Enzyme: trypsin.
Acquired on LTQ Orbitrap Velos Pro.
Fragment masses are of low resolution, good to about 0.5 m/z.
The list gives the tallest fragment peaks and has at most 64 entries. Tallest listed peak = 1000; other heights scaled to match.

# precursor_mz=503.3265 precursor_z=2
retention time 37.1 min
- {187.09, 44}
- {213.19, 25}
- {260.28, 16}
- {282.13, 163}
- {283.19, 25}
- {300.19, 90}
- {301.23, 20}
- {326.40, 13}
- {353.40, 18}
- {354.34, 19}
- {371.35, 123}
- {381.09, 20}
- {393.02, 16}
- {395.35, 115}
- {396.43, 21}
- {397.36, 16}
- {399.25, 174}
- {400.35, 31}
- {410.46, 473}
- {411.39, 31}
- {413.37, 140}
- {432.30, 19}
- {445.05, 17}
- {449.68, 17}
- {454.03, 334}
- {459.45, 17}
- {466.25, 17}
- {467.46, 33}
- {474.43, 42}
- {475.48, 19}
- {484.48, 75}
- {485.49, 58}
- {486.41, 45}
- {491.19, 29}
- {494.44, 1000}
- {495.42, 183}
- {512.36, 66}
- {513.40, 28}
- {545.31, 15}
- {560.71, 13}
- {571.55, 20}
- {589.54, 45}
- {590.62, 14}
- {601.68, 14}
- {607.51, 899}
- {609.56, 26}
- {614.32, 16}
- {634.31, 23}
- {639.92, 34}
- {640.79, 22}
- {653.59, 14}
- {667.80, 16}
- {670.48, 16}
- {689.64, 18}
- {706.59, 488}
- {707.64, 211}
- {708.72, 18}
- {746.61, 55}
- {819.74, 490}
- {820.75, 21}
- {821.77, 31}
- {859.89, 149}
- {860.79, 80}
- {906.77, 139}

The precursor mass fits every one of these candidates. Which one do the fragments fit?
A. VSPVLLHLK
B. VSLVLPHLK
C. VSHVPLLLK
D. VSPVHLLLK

B, peptide VSLVLPHLK.

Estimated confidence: very high, 99%
Ions assigned:
607.51 → y5
819.74 → y7
706.59 → y6
410.46 → y7^2
454.03 → y8^2
707.64 → y6 isotope
399.25 → b4
282.13 → b3-18
859.89 → b8
906.77 → y8
371.35 → a4
300.19 → b3
860.79 → b8 isotope
484.48 → a5
512.36 → b5
746.61 → b7
589.54 → y5-18
187.09 → b2
400.35 → b4 isotope
513.40 → b5 isotope
609.56 → b6
820.75 → y7 isotope
590.62 → y5-18 isotope